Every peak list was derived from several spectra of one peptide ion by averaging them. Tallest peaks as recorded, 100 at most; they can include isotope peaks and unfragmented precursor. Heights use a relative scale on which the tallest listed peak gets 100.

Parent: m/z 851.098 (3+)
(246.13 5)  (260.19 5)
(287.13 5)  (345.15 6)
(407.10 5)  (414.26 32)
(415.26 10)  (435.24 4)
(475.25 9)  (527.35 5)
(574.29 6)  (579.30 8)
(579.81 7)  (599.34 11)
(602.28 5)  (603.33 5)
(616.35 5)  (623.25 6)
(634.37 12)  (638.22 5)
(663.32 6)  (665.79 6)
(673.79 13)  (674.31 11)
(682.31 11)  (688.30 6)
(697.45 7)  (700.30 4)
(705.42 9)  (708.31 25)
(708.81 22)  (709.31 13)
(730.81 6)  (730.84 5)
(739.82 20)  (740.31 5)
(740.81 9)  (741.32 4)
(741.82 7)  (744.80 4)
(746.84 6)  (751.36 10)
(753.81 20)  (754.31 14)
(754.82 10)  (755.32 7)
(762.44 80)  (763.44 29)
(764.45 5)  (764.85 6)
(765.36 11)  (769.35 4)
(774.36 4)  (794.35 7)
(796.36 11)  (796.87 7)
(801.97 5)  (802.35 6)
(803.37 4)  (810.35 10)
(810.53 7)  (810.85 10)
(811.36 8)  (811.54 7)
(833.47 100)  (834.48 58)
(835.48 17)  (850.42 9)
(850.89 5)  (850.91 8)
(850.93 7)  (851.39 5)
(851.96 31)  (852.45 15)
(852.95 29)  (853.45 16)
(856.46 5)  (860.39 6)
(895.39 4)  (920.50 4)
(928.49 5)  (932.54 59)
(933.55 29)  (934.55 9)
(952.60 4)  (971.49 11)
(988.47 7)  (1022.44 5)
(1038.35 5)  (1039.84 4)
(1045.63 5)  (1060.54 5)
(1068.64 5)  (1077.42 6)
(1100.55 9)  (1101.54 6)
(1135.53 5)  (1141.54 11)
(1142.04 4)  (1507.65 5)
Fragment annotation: 833.47 -> y8; 762.44 -> y7; 932.54 -> y9; 834.48 -> y8 iso1; 933.55 -> y9 iso1; 763.44 -> y7 iso1; 753.81 -> b13^2; 835.48 -> y8 iso2; 754.31 -> b13^2 iso1; 673.79 -> b12^2; 634.37 -> y5; 971.49 -> b9; 1141.54 -> y20^2; 599.34 -> b6; 754.82 -> b13^2 iso2; 810.85 -> b14^2 iso1; 810.35 -> b14^2; 934.55 -> y9 iso2; 705.42 -> y6; 811.36 -> b14^2 iso2; 755.32 -> b13^2 iso3; 407.10 -> int(MDC[+57.0215]); 1045.63 -> y10; 764.45 -> y7 iso2; 260.19 -> y2; 603.33 -> y11^2; 856.46 -> b8; 1142.04 -> y20^2 iso1; 744.80 -> b13-H2O^2; 895.39 -> b16^2
Ranked matches: {"LGVSLEKEDEMDC[+57.0215]LVAGANFLLK": 0.99}
PTMs: carbamidomethylation on C13
Elemental formula: C111H183N27O37S2
Share of listed intensity explained: 49%
Bonds covered: 12 of 22

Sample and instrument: Biological source: Zea mays. Which fragmentation method? CID.